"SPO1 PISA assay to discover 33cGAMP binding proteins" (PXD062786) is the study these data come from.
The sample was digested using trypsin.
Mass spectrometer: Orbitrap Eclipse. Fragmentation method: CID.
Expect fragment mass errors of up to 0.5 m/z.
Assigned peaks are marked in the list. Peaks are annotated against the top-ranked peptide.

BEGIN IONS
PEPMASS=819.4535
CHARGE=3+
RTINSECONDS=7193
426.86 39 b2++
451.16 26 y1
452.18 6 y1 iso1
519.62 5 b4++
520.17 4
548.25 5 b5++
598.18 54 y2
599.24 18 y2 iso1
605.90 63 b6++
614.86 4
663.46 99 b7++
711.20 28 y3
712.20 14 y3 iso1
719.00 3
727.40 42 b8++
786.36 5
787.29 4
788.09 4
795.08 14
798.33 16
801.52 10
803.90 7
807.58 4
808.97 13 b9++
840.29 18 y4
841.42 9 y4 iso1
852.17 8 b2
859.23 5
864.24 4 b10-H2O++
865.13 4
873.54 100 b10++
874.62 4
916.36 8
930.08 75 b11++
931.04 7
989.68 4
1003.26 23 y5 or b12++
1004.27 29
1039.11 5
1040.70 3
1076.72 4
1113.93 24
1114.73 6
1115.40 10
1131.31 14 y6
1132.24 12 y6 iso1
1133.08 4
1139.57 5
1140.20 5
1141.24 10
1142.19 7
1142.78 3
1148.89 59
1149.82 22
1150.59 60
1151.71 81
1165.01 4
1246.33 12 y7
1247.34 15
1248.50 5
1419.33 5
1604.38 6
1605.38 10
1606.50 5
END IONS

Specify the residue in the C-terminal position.
That is lysine (K).

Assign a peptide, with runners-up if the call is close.
[TMTpro]-K[TMTpro]DSVGDDQYEIFK[TMTpro] (secure)

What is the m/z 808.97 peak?
The ion observed at m/z 808.97 is b9++. It represents the first 9 residues (KDSVGDDQY), charge 2+.

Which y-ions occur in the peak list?
y1, y2, y3, y4, y6 and y7.

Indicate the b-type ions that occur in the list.
b2, b4, b5, b6, b7, b8, b9, b10 and b11.

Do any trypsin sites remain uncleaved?
1 skipped, after K1.